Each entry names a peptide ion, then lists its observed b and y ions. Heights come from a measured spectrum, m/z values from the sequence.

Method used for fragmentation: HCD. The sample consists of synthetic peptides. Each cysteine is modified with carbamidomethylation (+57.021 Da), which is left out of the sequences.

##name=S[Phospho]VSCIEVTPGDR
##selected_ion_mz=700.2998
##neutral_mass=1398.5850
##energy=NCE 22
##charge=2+
444.220 (100%) [y4+]
545.268 (89%) [y5+]
773.379 (83%) [y7+]
886.463 (37%) [y8+]
644.336 (36%) [y6+]
567.266 (33%) [y10++]
1133.526 (20%) [y10+]
1046.494 (19%) [y9+]
627.221 (12%) [b5+]
956.379 (11%) [b8+]
354.106 (10%) [b3+]
267.074 (9%) [b2+]
523.750 (9%) [y9++]
514.137 (8%) [b4+]
756.263 (8%) [b6+]
855.332 (8%) [b7+]
347.167 (3%) [y3+]
290.146 (2%) [y2+]

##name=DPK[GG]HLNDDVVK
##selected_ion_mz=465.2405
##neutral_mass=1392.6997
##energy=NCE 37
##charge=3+
147.113 (100%) [y1+]
246.181 (54%) [y2+]
689.346 (44%) [y6+]
467.723 (32%) [b7++]
802.430 (29%) [y7+]
939.489 (29%) [y8+]
470.248 (24%) [y8++]
575.304 (23%) [y5+]
345.250 (20%) [y3+]
934.438 (13%) [b7+]
410.209 (11%) [b6++]
525.236 (8%) [b8++]
591.317 (7%) [y9++]
213.087 (6%) [b2+]
353.188 (6%) [b5++]
455.225 (6%) [b3+]
592.284 (5%) [b4+]
705.368 (5%) [b5+]
639.844 (4%) [y10++]
819.411 (3%) [b6+]
1049.465 (3%) [b8+]

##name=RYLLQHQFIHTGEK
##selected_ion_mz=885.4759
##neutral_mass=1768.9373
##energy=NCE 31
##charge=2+
812.423 (100%) [b13++]
1199.668 (97%) [b9+]
434.225 (90%) [y4+]
571.283 (73%) [y5+]
1336.727 (53%) [b10+]
668.867 (48%) [b10++]
747.902 (34%) [b12++]
939.516 (31%) [b7+]
333.177 (30%) [y3+]
1086.584 (29%) [b8+]
543.796 (27%) [b8++]
719.391 (25%) [b11++]
674.398 (23%) [b5+]
600.338 (21%) [b9++]
684.367 (21%) [y6+]
811.457 (20%) [b6+]
959.495 (16%) [y8+]
1096.553 (16%) [y9+]
831.436 (15%) [y7+]
147.113 (12%) [y1+]
546.340 (12%) [b4+]
470.262 (11%) [b7++]
725.894 (10%) [y12++]

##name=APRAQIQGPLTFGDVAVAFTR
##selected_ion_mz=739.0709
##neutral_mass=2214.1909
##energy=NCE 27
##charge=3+
935.495 (100%) [y9+]
664.378 (74%) [y6+]
1082.563 (56%) [y10+]
765.437 (51%) [b7+]
822.458 (44%) [b8+]
593.341 (35%) [y5+]
1183.611 (35%) [y11+]
494.272 (34%) [y4+]
567.325 (29%) [b11++]
763.446 (26%) [y7+]
878.473 (25%) [y8+]
637.378 (23%) [b6+]
1032.595 (23%) [b10+]
726.883 (21%) [b14++]
460.259 (18%) [b9++]
423.235 (14%) [y3+]
1133.643 (14%) [b11+]
524.294 (13%) [b5+]
697.377 (13%) [y13++]
776.418 (13%) [b15++]
516.801 (11%) [b10++]
411.733 (9%) [b8++]
640.859 (8%) [b12++]
725.888 (7%) [y14++]
811.936 (7%) [b16++]
669.370 (6%) [b13++]
1450.769 (6%) [y14+]
276.167 (5%) [y2+]
1296.695 (5%) [y12+]
175.119 (4%) [y1+]
325.198 (4%) [b3+]
1393.747 (4%) [y13+]
1452.759 (4%) [b14+]
383.222 (3%) [b7++]
396.235 (3%) [b4+]
541.785 (3%) [y10++]
592.309 (3%) [y11++]
861.470 (3%) [b17++]
789.917 (2%) [y15++]
1280.711 (2%) [b12+]
896.989 (1%) [b18++]

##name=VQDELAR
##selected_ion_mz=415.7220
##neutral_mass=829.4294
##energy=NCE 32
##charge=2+
603.310 (100%) [y5+]
731.368 (35%) [y6+]
488.283 (31%) [y4+]
175.119 (22%) [y1+]
359.240 (19%) [y3+]
246.156 (15%) [y2+]
228.134 (11%) [b2+]
366.188 (2%) [y6++]

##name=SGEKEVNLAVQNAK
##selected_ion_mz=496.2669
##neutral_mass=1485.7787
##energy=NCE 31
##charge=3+
559.320 (100%) [y5+]
744.352 (64%) [b7+]
630.357 (61%) [y6+]
460.251 (37%) [y4+]
372.680 (22%) [b7++]
332.193 (21%) [y3+]
857.436 (16%) [b8+]
531.241 (12%) [b5+]
743.441 (10%) [y7+]
429.222 (9%) [b8++]
147.113 (8%) [y1+]
280.164 (8%) [y5++]
218.150 (7%) [y2+]
145.061 (6%) [b2+]
402.198 (4%) [b4+]
928.473 (4%) [b9+]
274.103 (3%) [b3+]
372.224 (2%) [y7++]
607.349 (2%) [y11++]
700.381 (2%) [y13++]
315.658 (1%) [b6++]
543.301 (1%) [y10++]

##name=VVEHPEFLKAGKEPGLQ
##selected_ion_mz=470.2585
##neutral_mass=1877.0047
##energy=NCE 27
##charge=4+
593.653 (100%) [y16+++]
147.076 (46%) [y1+]
707.390 (45%) [y13++]
560.630 (43%) [y15+++]
517.616 (24%) [y14+++]
199.144 (14%) [b2+]
471.929 (13%) [y13+++]
577.986 (12%) [b16+++]
799.431 (12%) [y8+]
414.235 (10%) [y4+]
465.246 (8%) [b4+]
775.920 (8%) [y14++]
728.394 (7%) [y7+]
540.298 (6%) [b9++]
260.160 (4%) [y2+]
464.267 (4%) [y9++]
838.409 (3%) [b7+]
951.493 (3%) [b8+]
400.219 (2%) [y8++]
658.864 (2%) [y12++]
668.375 (2%) [b12++]
671.372 (2%) [y6+]
809.933 (2%) [b15++]
840.441 (2%) [y15++]
927.526 (2%) [y9+]
233.126 (1%) [b4++]
346.174 (1%) [b6++]
543.277 (1%) [y5+]

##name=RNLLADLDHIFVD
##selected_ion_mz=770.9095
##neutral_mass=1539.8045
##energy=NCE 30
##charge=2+
524.780 (100%) [b9++]
581.322 (50%) [b10++]
654.857 (40%) [b11++]
911.495 (28%) [b8+]
704.391 (14%) [b12++]
1048.553 (10%) [b9+]
683.383 (8%) [b6+]
1161.637 (3%) [b10+]
233.113 (2%) [y2+]
568.357 (2%) [b5+]
630.325 (2%) [y5+]
796.468 (2%) [b7+]
380.182 (1%) [y3+]
497.319 (1%) [b4+]

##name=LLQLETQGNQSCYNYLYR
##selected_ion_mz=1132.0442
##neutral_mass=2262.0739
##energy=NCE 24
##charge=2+
1437.622 (100%) [y11+]
355.234 (98%) [b3+]
1138.499 (70%) [y8+]
1666.728 (64%) [y13+]
451.266 (62%) [y3+]
338.182 (56%) [y2+]
597.361 (45%) [b5+]
175.119 (42%) [y1+]
614.330 (38%) [y4+]
1051.467 (37%) [y7+]
1565.680 (37%) [y12+]
728.373 (36%) [y5+]
1266.557 (31%) [y9+]
1795.770 (31%) [y14+]
826.467 (30%) [b7+]
1380.600 (30%) [y10+]
468.318 (29%) [b4+]
891.436 (28%) [y6+]
1018.960 (27%) [y16++]
698.408 (25%) [b6+]
1125.590 (22%) [b10+]
227.175 (18%) [b2+]
954.931 (18%) [y15++]
1908.854 (15%) [y15+]
883.488 (13%) [b8+]
1649.759 (13%) [b14+]
1212.622 (12%) [b11+]
997.531 (9%) [b9+]
1812.822 (6%) [b15+]
898.389 (5%) [y14++]
1925.906 (5%) [b16+]
783.344 (3%) [y12++]
833.868 (3%) [y13++]
1372.653 (3%) [b12+]
1535.716 (3%) [b13+]

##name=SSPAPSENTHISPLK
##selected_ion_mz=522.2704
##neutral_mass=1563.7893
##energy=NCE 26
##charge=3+
611.825 (100%) [y11++]
695.870 (28%) [y13++]
647.344 (13%) [y12++]
175.071 (11%) [b2+]
444.282 (3%) [y4+]
563.299 (3%) [y10++]
147.113 (2%) [y1+]
343.161 (2%) [b4+]
357.250 (2%) [y3+]
557.366 (2%) [y5+]
1222.643 (2%) [y11+]
694.425 (1%) [y6+]
1125.590 (1%) [y10+]